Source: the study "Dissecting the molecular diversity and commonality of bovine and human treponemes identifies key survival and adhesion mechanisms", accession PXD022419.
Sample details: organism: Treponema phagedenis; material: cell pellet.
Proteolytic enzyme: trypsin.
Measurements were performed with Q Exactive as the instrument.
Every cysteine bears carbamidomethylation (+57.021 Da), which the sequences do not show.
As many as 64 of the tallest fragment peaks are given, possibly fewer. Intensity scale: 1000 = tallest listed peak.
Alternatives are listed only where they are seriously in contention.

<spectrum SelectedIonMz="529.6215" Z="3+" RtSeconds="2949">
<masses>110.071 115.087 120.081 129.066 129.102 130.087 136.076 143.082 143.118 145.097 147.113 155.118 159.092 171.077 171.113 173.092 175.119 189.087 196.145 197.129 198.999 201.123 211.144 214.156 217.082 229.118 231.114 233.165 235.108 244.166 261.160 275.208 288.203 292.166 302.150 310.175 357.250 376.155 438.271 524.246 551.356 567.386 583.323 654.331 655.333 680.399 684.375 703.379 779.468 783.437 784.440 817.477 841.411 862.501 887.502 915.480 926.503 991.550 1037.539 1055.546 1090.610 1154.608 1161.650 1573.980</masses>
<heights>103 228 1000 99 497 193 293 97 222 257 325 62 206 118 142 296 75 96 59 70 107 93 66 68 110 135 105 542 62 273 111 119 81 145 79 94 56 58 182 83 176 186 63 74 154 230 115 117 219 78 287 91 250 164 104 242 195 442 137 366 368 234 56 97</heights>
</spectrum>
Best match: LFTAVEM(ox)VELYKK
How sure: confident, 99%
PTMs: oxidation on M7 | Formula: C74H119N15O21S | Calculated monoisotopic mass: 1585.8426 Da | Mass error: +0.1 ppm | Intensity explained: 53% | Bond coverage: 10 of 12 | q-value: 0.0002 | From protein: Enolase (eno, A0AAE6M6D2) | Residues: 266-278
What each peak is: 120.081 imm. F, 129.102 y1-H2O, 130.087 y1-NH3, 136.076 imm. Y, 147.113 y1, 233.165 a2, 261.160 b2, 275.208 y2, 376.155 internal VEM(ox), 438.271 y3, 551.356 y4, 655.333 y11-NH3++, 680.399 y5, 779.468 y6, 862.501 y7-CH4SO, 926.503 y7, 991.550 y8-CH4SO, 1037.539 y8-H2O, 1055.546 y8, 1090.610 y9-CH4SO, 1154.608 y9, 1161.650 y10-CH4SO